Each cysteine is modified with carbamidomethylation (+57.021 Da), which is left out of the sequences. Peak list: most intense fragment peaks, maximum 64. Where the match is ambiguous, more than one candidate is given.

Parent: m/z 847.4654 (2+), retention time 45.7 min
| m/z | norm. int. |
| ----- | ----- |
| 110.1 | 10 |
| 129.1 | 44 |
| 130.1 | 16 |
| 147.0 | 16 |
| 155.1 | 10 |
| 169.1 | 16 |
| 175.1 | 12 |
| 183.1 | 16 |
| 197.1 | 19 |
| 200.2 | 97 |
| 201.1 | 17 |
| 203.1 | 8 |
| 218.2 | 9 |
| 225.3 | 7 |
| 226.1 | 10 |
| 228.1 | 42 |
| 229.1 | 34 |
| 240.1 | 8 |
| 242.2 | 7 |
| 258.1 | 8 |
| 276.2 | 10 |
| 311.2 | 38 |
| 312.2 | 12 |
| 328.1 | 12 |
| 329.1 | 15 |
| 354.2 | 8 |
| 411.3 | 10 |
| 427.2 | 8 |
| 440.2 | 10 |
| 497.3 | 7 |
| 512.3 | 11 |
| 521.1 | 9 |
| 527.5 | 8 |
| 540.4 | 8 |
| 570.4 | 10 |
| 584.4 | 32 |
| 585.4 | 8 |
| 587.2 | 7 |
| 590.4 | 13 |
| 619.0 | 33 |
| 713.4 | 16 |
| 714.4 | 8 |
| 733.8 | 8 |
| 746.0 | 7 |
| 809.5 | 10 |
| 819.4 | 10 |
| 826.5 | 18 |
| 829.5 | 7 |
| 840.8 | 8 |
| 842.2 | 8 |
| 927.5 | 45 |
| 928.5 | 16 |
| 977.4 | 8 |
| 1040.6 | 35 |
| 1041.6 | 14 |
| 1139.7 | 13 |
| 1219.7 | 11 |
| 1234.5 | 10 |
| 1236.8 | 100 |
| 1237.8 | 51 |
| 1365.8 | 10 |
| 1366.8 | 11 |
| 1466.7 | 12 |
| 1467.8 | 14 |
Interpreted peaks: {"175.1": "y1", "584.4": "y5", "713.4": "y6", "826.5": "y7", "927.5": "y8", "1040.6": "y9", "521.1": "y9++", "1139.7": "y10", "570.4": "y10++", "1236.8": "y11", "619.0": "y11++", "1365.8": "y12", "1466.7": "y13", "733.8": "y13++", "228.1": "b2", "329.1": "b3", "809.5": "y7-NH3", "1219.7": "y11-NH3", "311.2": "b3-H2O", "440.2": "b4-H2O", "200.2": "a2", "110.1": "imm H", "585.4": "y5 isotope", "714.4": "y6 isotope", "928.5": "y8 isotope", "1041.6": "y9 isotope", "1237.8": "y11 isotope", "1467.8": "y13 isotope"}
Candidate sequences:
- NITEPVITLEGHSKR, probability 0.99
Modified residues: none | Formula: C73H124N22O24 | Precursor mass error: +0.2 ppm | Explained intensity: 62% | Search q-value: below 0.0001 | Species: Mus musculus

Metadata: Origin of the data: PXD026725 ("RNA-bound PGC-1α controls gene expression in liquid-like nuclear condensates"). Organism(s): Mus musculus. Enzyme: trypsin. Fragment tolerance: 0.5 m/z.